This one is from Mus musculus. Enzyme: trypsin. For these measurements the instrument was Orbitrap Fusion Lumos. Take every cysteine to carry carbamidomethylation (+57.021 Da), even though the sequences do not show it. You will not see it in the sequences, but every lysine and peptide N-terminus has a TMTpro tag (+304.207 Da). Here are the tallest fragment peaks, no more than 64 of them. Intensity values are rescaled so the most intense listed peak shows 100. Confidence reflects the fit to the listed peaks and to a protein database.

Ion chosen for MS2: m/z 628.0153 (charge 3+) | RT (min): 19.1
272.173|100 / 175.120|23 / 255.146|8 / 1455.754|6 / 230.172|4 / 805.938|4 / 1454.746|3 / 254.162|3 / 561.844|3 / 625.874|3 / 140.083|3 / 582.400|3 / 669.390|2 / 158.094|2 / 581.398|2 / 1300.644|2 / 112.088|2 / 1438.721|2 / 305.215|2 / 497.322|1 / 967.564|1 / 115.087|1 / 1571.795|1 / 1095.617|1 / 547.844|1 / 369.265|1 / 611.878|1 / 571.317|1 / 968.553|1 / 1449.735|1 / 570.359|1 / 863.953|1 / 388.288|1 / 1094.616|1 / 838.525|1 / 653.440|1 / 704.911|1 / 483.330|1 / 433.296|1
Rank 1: KAGQEQSASDPR
P(correct): 99%
Could also be: n/a
Modified residues: only the fixed ones
Elemental formula: C66[13C]14H134N20[15N]4O27
Theoretical neutral mass: 1881.0201 Da
Error: +2.1 ppm
Matched intensity: 79%
Backbone bonds with an ion: 9 of 11
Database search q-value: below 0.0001
Taxon: Mus musculus
Order not shown by the fragments: A2-G3, S9-D10
Fragment assignments:
272.173 → y(2)+
175.120 → y(1)+
255.146 → y(2)-NH3+
805.938 → b(10)++
254.162 → y(2)-H2O+
561.844 → b(5)++
625.874 → b(6)++
669.390 → b(7)++
158.094 → y(1)-NH3+
112.088 → R-NH3 immonium
305.215 → cleaved tag
497.322 → b(4)++
369.265 → b(1)++
704.911 → b(8)++
433.296 → b(3)++